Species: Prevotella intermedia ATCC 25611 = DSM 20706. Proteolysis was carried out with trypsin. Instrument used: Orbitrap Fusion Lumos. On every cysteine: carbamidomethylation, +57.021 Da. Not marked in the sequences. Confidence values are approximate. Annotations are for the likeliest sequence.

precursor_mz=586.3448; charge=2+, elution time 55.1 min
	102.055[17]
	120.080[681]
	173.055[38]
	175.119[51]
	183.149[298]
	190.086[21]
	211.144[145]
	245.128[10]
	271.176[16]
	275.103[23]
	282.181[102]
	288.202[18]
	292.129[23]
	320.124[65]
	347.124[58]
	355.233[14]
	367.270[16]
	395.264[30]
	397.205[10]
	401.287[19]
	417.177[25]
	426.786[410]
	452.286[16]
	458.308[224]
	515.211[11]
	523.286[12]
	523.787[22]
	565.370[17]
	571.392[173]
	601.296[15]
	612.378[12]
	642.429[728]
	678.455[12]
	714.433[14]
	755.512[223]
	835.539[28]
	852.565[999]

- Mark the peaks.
  y1 at 175.119; y2 at 288.202; y3 at 401.287; y4 at 458.308; y5 at 571.392; y6 at 642.429; y7 at 755.512; y8 at 852.565; y8^2+ at 426.786; b2 at 173.055; b3 at 320.124; b4 at 417.177; b6 at 601.296; y2-17 at 271.176; y8-17 at 835.539; a3 at 292.129; PI-28 internal at 183.149; PI internal at 211.144; FP internal at 245.128; PIA internal at 282.181; IALG internal at 355.233; PIAL internal at 395.264; PIALG internal at 452.286; PIALGI internal at 565.370; immonium F at 120.080

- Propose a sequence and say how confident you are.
  DGFPIALGIIR [99%]

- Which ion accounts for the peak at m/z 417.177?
  m/z 417.177: b4, the first 4 residues (DGFP), charge 1+.

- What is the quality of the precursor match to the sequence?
  m/z calculated: 586.3453. Resulting error: -0.9 ppm.